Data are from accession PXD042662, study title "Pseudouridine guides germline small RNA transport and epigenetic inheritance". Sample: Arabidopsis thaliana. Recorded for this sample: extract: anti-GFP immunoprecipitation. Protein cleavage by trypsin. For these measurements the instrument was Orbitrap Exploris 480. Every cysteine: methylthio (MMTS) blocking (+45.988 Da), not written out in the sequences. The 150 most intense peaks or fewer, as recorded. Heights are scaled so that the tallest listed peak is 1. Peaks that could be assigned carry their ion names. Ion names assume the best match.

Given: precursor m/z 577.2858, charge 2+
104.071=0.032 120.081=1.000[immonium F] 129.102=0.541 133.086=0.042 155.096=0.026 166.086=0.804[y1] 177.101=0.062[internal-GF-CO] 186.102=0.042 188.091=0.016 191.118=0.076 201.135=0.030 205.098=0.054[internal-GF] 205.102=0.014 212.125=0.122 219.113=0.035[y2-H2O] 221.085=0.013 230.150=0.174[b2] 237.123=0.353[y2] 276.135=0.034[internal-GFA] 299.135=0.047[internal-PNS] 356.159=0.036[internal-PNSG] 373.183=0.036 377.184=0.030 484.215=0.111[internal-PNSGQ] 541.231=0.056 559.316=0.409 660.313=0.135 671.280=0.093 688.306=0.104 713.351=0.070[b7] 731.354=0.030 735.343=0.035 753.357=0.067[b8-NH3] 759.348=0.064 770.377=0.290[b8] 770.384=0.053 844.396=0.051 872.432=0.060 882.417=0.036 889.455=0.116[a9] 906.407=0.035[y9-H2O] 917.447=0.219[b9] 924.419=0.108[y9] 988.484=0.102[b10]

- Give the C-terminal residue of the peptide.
  The residue is phenylalanine (F).

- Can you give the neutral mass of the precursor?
  M = (m/z − 1.00728) × 2 = 1152.557 Da.

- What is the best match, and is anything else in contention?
  TKPNSGQGFAF
Match confidence: very high

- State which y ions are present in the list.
  y1, y2 and y9.

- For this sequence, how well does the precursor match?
  Calculated m/z: 577.2855; error: +0.6 ppm.